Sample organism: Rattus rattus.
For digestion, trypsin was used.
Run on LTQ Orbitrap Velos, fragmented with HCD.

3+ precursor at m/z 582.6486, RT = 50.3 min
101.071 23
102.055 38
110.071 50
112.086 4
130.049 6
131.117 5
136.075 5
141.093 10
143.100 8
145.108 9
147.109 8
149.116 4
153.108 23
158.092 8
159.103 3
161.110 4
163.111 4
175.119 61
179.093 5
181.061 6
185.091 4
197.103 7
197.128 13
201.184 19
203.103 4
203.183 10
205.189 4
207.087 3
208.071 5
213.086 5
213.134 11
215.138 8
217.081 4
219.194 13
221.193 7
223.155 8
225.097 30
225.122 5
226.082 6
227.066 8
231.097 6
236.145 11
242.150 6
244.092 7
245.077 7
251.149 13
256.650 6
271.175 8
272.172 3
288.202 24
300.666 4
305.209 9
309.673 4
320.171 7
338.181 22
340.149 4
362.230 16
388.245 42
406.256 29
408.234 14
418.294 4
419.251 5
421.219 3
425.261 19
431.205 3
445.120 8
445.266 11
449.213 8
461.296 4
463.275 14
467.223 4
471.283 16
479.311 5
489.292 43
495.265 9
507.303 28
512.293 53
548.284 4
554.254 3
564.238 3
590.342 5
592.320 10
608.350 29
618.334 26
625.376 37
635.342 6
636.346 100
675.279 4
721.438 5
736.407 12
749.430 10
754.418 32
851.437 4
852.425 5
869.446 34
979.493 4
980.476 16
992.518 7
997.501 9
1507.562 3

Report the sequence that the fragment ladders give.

Precursor record: m/z 582.6486 | charge 3+ | neutral mass 1744.924 Da.

y ladder as read from the C-terminus, with water plus a proton (19.018) as the base:
y1 175.119: +156.101 = R
y2 288.202: +113.083 = L/I
y3 425.261: +137.059 = H
y4 512.293: +87.032 = S
y5 625.376: +113.083 = L/I
y6 754.418: +129.042 = E
y7 869.446: +115.028 = D
y8 997.501: +128.055 = Q
Last y ion to whole peptide (MH+): 748.43 = a gap that this step does not resolve

Series: b; read from: N-terminus; start: a proton (1.007):
b1 406.256: +405.249 = T with the terminal +304.21
b2 507.303: +101.047 = T
b3 636.346: +129.043 = E
b4 749.430: +113.084 = L/I
b6 992.518: +243.088 = a gap consistent with D + Q, or E + N, or G + W

The matching peptide is [iTRAQ8plex]-TTELQDELSHLR; 1744.926 Da is its calculated mass. The mass differences alone cannot distinguish L from I.

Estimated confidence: 99%
Ion assignments: 175.119 is y1 +R; 288.202 is y2 +L; 425.261 is y3 +H; 213.134 is y3^2; 512.293 is y4 +S; 256.650 is y4^2; 625.376 is y5 +L; 754.418 is y6 +E; 869.446 is y7 +D; 997.501 is y8 +Q; 406.256 is b1 +[iTRAQ8plex]-T; 507.303 is b2 +T; 636.346 is b3 +E; 749.430 is b4 +L; 992.518 is b6 +QD; 158.092 is y1-NH3; 271.175 is y2-NH3; 408.234 is y3-NH3; 495.265 is y4-NH3; 736.407 is y6-H2O; 851.437 is y7-H2O; 852.425 is y7-NH3; 979.493 is y8-H2O; 980.476 is y8-NH3; 489.292 is b2-H2O; 618.334 is b3-H2O; 479.311 is a2; 608.350 is a3; 721.438 is a4; 197.103 is int SH-CO; 203.103 is int TE-CO; 207.087 is int SH-H2O; 213.086 is int TE-H2O; 217.081 is int DE-CO; 223.155 is int HL-CO; 225.097 is int SH; 227.066 is int DE-H2O; 231.097 is int TE; 242.150 is int LQ; 244.092 is int QD; 245.077 is int DE; 251.149 is int HL; 320.171 is int LSH-H2O; 338.181 is int LSH; 467.223 is int ELSH; 101.071 is immonium Q; 102.055 is immonium E; 110.071 is immonium H; 112.086 is immonium R-NH3; 305.209 is tag ion